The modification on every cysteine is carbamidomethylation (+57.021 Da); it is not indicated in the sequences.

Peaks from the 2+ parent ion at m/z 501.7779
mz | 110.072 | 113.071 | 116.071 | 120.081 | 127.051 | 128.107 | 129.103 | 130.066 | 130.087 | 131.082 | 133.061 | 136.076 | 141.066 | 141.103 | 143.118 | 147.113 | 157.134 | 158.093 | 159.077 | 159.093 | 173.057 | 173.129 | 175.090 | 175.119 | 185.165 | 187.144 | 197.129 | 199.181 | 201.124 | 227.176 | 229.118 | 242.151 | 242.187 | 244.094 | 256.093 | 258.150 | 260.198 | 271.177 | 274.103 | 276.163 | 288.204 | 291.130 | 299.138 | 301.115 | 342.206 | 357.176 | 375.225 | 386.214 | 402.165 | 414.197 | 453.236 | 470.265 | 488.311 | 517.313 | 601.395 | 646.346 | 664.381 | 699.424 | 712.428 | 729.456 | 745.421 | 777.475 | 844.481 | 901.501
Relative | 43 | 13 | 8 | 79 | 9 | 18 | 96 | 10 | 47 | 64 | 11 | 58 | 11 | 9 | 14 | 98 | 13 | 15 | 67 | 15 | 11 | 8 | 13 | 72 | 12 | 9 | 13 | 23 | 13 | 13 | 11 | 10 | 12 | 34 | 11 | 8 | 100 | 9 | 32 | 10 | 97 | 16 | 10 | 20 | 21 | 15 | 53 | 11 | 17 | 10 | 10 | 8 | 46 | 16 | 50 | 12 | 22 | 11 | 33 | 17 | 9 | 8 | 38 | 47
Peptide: TGDQLLDLK, probability 99%
PTMs: none; Formula: C43H75N11O16; Calculated mass: 1001.5393 Da; Intensity explained: 60%; Bond coverage: 8 of 8; Protein: Proteasomal ATPase-associated factor 1 (A0A8R2ANJ9); Protein positions: 126-134
Assigned peaks:
129.103 → y1-H2O
130.087 → y1-NH3
131.082 → a2
141.066 → b2-H2O
147.113 → y1
159.077 → b2
173.057 → int(GD)
199.181 → int(LL-CO)
201.124 → int(LD-CO)
227.176 → int(LL)
229.118 → int(LD)
242.151 → int(QL)
242.187 → y2-H2O
244.094 → int(DQ)
256.093 → b3-H2O
260.198 → y2
274.103 → b3
301.115 → int(GDQ)
342.206 → int(LLD)
357.176 → int(DQL)
375.225 → y3
402.165 → b4
414.197 → int(GDQL)
470.265 → int(DQLL)
488.311 → y4
601.395 → y5
712.428 → y6-NH3
729.456 → y6
844.481 → y7
901.501 → y8

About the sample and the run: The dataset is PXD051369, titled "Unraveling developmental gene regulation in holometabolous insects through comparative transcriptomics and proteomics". Source species: Bombyx mori. Sample conditions: material: whole animal; time: pupa, day 3 post-pupation; stage: pupa. Protease used: trypsin. Which instrument and fragmentation? Orbitrap Exploris 480 and HCD.